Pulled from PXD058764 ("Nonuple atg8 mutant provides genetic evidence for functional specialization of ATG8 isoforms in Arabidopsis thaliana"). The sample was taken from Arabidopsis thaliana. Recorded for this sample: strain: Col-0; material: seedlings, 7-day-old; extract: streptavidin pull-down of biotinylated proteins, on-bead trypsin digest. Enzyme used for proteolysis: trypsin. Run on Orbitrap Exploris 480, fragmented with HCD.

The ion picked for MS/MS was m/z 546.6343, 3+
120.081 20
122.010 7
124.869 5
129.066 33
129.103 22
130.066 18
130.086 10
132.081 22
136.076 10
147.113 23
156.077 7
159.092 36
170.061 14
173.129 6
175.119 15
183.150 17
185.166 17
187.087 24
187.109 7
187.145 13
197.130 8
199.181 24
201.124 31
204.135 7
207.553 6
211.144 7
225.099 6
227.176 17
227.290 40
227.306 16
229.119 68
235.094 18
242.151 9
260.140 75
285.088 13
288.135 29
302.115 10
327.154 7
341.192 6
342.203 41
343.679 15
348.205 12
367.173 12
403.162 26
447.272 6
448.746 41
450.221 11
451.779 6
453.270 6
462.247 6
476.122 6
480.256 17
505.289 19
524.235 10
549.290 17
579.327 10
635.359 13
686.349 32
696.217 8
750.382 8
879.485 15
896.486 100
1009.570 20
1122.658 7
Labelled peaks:
147.11,y1
450.22,y4
549.29,y5
686.35,y6
343.68,y6++
896.49,y8
448.75,y8++
1009.57,y9
505.29,y9++
1122.66,y10
288.14,b2
403.16,b3
129.10,y1-H2O
130.09,y1-NH3
260.14,a2
342.20,int(DLL)
348.21,int(PIH)
447.27,int(PIHV)
159.09,imm(W)
Putative peptide: TWDLLLPIHVSTDK
Assignment confidence: 99%
Modifications: none | Error: -0.8 ppm | Share of listed intensity explained: 46% | Bond coverage: 9 of 13 | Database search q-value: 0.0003 | Observed mass: 1636.881 Da | Order not fixed by the main ion series: T1-W2, P7-I8, S11-D13